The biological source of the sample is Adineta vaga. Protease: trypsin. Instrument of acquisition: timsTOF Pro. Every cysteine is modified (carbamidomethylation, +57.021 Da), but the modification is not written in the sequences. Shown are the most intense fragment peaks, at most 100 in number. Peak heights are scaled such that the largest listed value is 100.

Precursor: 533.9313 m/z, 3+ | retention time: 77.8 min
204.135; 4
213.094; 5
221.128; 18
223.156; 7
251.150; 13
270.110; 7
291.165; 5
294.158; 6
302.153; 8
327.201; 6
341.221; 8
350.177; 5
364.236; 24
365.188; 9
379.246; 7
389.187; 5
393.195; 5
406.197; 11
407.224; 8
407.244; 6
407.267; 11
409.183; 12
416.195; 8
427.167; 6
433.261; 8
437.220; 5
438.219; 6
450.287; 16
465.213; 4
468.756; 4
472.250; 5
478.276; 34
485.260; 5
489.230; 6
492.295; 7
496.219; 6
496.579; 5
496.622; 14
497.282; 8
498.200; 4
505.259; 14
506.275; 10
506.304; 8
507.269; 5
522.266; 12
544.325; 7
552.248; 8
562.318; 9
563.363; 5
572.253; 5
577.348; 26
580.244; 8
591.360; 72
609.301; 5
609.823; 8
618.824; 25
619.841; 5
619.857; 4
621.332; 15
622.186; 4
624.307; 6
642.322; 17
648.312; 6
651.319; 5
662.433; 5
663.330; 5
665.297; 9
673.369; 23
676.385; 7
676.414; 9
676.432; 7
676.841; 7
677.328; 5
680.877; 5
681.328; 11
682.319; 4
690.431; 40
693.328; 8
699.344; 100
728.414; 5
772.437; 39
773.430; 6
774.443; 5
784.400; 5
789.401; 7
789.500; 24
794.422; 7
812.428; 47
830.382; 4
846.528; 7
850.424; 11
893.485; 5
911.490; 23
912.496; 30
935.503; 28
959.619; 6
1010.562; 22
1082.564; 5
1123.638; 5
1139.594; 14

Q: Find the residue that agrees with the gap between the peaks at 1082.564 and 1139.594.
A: The gap equals 57.030 and corresponds to glycine (G), which has a residue mass of 57.021.

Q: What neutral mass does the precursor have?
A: 1598.772 Da, i.e. (m/z − 1.00728) × 3.

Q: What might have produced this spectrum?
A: TFDPGFYVEHFIK [firm, 99%]

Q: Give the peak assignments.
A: y3²⁺ at 204.135, a2 at 221.128, y3 at 407.267, y4 at 544.325, y10-H2O²⁺ at 609.823, y10²⁺ at 618.824, b6 at 665.297, y5 at 673.369, y6 at 772.437, y7 at 935.503, y8 at 1082.564, y9 at 1139.594

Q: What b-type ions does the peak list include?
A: b6.